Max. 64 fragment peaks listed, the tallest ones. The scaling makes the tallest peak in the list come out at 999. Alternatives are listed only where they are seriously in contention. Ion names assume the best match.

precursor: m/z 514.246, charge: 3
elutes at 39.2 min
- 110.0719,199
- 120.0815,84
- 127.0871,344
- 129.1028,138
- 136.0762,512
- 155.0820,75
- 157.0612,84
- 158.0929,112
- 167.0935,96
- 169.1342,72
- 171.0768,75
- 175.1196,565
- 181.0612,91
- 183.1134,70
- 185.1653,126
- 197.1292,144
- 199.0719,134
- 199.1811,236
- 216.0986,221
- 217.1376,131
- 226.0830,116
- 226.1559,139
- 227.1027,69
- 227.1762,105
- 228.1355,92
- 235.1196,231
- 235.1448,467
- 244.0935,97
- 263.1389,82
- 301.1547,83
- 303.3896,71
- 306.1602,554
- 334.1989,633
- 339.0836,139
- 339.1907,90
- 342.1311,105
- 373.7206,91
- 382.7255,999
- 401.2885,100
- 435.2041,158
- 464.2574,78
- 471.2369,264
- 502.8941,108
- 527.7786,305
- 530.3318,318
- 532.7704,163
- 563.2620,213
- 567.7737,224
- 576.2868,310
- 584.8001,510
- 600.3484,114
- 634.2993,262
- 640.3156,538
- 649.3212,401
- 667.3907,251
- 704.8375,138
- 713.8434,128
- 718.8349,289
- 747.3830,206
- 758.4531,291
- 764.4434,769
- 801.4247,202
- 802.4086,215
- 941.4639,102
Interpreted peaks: 175.1196 [y1 +R], 306.1602 [y2 +M], 435.2041 [y3 +E], 563.2620 [y4 +Q], 634.2993 [y5 +A], 747.3830 [y6 +I], 941.4639 [y7 +H[+57.0215]], 471.2369 [y7 2+], 527.7786 [y8 2+ +L], 584.8001 [y9 2+ +N], 649.3212 [y10 2+ +E], 713.8434 [y11 2+ +E], 244.0935 [b2 +NE], 158.0929 [y1-NH3], 576.2868 [y9-NH3 2+], 640.3156 [y10-H2O 2+], 704.8375 [y11-H2O 2+], 226.0830 [b2-H2O], 216.0986 [a2], 110.0719 [imm H]
Proposed peptide: NEENLH[+57.0215]IAQEMR [90%]
Share of listed intensity explained: 38%
Bonds covered: 11 of 11
Precursor neutral mass: 1539.716 Da

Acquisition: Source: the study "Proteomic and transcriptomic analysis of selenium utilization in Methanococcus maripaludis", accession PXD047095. The sample originates from Methanococcus maripaludis. The study asks which genes and proteins of the methanogenic archaeon Methanococcus maripaludis respond to selenium supply. Five replicate cultures grown with selenite (culture 0) were serially passaged eight times in selenium-free medium (cultures 1 to 8), and the proteome and transcriptome of selenium-adequate and selenium-depleted cells were compared. Selenium sources and putative transporter mutants were further tested with a reporter strain. The sample: strain: JJ (DSM 2067); genome: CP026606; material: cells; medium: McSe medium. Protein cleavage by trypsin. Fragmentation was carried out by HCD, with Q Exactive as the instrument.